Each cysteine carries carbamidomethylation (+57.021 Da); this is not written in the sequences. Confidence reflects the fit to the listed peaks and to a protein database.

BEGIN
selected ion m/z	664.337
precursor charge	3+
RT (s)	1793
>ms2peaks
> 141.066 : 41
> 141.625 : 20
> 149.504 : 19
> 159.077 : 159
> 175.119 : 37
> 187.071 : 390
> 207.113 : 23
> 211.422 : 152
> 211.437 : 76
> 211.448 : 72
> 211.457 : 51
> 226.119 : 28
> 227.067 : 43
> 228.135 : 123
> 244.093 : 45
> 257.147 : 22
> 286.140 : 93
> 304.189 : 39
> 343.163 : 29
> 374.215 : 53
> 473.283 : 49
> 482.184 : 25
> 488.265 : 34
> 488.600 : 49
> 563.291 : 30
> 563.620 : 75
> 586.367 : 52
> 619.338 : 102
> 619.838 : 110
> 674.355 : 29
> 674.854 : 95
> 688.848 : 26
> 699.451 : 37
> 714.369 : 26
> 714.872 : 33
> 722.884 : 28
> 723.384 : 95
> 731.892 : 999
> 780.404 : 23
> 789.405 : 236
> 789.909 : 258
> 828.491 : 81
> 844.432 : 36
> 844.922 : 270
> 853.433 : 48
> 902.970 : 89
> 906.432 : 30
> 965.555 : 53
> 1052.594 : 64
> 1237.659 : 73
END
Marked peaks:
y1: 175.119
y3: 374.215
y4: 473.283
y5: 586.367
y6: 699.451
y7: 828.491
y8: 965.555
y9: 1052.594
y11: 1237.659
y11++: 619.338
y13++: 731.892
y14++: 789.405
y15++: 853.433
y16++: 902.970
b2: 187.071
b3: 286.140
y12-H2O++: 674.355
y12-NH3++: 674.854
y13-H2O++: 722.884
y13-NH3++: 723.384
y14-H2O++: 780.404
y15-H2O++: 844.432
y15-NH3++: 844.922
a2: 159.077
int. PQ: 226.119
int. VQ: 228.135
int. QD: 244.093
int. VQD: 343.163
y11++ M+1: 619.838
y14++ M+1: 789.909
Likeliest peptide: GEVQDPQGQSHELLVQAR
P(correct): 99%
Competing matches: -
Formula: C83H135N27O30
Calculated monoisotopic mass: 1989.9868 Da
Bond coverage: 13 of 17
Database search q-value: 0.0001
Observed mass: 1989.989 Da
Order not fixed by the main ion series: G1-E2, P6-Q7, G8-Q9, Q16-A17

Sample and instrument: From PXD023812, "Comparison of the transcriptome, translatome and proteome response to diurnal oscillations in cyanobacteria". The sample under study is from Synechocystis sp. PCC 6803 substr. GT-I. Sample details: strain: PCC 6803 substrain GT-I; material: cells; medium: BG-11; setting: turbidostat photobioreactor, artificial day-night light regime, 7% CO2. Protease used: trypsin. These are HCD spectra acquired on Q Exactive HF.